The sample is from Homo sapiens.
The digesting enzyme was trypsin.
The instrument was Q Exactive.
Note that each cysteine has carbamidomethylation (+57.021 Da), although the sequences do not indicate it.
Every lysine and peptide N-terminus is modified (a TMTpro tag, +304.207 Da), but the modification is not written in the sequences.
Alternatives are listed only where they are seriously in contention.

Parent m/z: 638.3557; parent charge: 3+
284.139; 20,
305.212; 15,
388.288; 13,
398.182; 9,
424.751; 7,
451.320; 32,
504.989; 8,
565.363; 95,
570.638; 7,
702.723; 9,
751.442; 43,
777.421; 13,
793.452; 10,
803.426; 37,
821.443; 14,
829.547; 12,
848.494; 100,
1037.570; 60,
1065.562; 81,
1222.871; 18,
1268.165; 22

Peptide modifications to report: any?
No, none to report.

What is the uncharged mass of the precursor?
1912.045 Da, where the mass equals 3 times (m/z − 1.00728).

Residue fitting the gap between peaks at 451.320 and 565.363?
Difference 114.043, in line with asparagine (N) (residue mass 114.043).

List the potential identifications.
RSDGTPFPWNK 99%

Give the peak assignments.
y1 (451.320) | y2 (565.363) | y3 (751.442) | y4 (848.494) | y4²⁺ (424.751) | b5 (821.443) | b7 (1065.562) | b5-H2O (803.426) | a5 (793.452) | a7 (1037.570) | internal-PW (284.139) | internal-PWN (398.182) | cleaved tag (305.212)

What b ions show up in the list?
b5 and b7.

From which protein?
Endoplasmic reticulum aminopeptidase 1 (ERAP1, Q9NZ08), residues 41 to 51.

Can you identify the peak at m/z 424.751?
That's y4²⁺ at m/z 424.751, in other words the last 4 residues (PWNK), charge 2+.

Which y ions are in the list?
y1, y2, y3 and y4.